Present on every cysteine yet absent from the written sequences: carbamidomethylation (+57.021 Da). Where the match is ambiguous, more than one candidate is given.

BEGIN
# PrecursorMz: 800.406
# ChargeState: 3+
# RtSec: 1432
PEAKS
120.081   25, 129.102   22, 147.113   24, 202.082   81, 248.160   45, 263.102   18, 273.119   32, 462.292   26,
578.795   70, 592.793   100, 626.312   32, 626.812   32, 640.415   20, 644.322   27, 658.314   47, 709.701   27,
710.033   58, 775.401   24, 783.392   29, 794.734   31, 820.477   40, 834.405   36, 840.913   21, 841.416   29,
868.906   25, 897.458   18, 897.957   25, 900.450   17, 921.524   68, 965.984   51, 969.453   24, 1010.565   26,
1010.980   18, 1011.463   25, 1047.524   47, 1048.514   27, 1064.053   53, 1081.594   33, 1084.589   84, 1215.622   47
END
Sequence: SNAPVHIDVGGHMYTSSLATLTK
Confidence in the match: 99%
Modified residues: none; Intensity explained: 73%; Cleavages seen: 14 of 22; Measured neutral mass: 2398.196 Da
Peak assignments: 592.793 (b12++); 1084.589 (y10); 202.082 (b2); 921.524 (y9); 710.033 (y20+++ 13C); 1064.053 (y20++); 965.984 (y18++); 658.314 (b13++); 1047.524 (b11); 1215.622 (y11); 248.160 (y2); 820.477 (y8); 834.405 (b8); 273.119 (b3); 794.734 (precursor-NH3+++); 841.416 (y16++ 13C); 709.701 (y20+++); 462.292 (y4); 1011.463 (b20-NH3++); 897.957 (y17++ 13C); 147.113 (y1); 969.453 (b19++); 129.102 (y1-H2O); 840.913 (y16++); 1010.980 (b20-H2O++); 897.458 (y17++)

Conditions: This sample is of Homo sapiens origin. Recorded for this sample: run type: fraction series; strain: HEK293; material: cells; fraction: 15. Digestion was done with trypsin. Fragmentation was done with HCD.